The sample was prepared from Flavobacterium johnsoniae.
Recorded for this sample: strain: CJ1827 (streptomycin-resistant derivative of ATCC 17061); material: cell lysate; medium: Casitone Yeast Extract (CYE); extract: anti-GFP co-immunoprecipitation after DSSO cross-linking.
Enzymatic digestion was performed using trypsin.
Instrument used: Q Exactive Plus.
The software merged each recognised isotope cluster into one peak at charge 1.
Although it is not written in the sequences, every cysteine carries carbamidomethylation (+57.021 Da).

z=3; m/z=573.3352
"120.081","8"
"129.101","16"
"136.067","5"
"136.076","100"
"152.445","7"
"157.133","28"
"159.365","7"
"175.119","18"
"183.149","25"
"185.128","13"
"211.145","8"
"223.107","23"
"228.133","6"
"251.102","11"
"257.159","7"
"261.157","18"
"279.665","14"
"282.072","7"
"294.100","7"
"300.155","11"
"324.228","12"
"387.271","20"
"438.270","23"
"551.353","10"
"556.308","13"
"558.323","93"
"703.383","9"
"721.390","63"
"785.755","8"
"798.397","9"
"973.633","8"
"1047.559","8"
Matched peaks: 261.157 -> y2, 279.665 -> y5^2, 721.390 -> y6, 185.128 -> b2, 558.323 -> b5, 129.101 -> y1-H2O, 703.383 -> y6-H2O, 157.133 -> a2, 183.149 -> int PL-CO, 211.145 -> int PL, 228.133 -> int LN, 324.228 -> int PLL, 438.270 -> int PLLN, 551.353 -> int PLLNL, 136.076 -> immonium Y
Proposed sequence: ALYPLLNLVYPSINK [90%]
Elemental formula: C83H132N18O21 | Calculated monoisotopic mass: 1716.9814 Da | Precursor mass error: +1.4 ppm | Share of listed intensity explained: 71% | Protein's organism: Flavobacterium johnsoniae | Precursor neutral mass: 1716.984 Da | Stretches of unproven order: A1-L2, Y3-L5, L6-V9, P11-I13, N14-K15